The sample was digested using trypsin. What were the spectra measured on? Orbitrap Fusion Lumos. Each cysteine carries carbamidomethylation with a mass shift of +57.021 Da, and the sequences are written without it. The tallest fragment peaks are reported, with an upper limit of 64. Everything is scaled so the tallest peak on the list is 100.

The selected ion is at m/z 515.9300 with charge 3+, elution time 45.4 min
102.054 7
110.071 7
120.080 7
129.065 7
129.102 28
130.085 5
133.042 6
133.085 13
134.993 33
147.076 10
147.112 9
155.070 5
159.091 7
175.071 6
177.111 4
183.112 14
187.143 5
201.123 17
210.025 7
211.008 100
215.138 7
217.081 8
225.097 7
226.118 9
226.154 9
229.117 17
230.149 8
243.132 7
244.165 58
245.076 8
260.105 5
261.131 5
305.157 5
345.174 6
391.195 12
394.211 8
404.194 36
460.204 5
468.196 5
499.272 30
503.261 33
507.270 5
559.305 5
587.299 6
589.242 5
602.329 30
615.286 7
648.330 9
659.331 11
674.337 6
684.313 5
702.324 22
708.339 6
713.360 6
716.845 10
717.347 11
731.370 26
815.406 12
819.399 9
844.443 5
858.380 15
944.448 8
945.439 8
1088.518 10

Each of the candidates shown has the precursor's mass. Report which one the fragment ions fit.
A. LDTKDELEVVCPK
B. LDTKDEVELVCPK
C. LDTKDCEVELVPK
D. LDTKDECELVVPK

A, namely LDTKDELEVVCPK.

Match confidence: 0.99
Explained peaks: 102.054: imm(E); 129.102: y1-H2O; 130.085: y1-NH3; 133.042: imm(C(cam)); 147.112: y1; 201.123: a2; 226.154: y2-H2O; 229.117: b2; 244.165: y2; 345.174: int(DTK); 404.194: y3; 503.261: y4; 602.329: y5; 659.331: y11 2+; 684.313: b6-H2O; 702.324: b6; 708.339: y12-NH3 2+; 713.360: y6-H2O; 716.845: y12 2+; 717.347: y12 2+ isotope; 731.370: y6; 815.406: b7; 844.443: y7; 944.448: b8; 1088.518: y9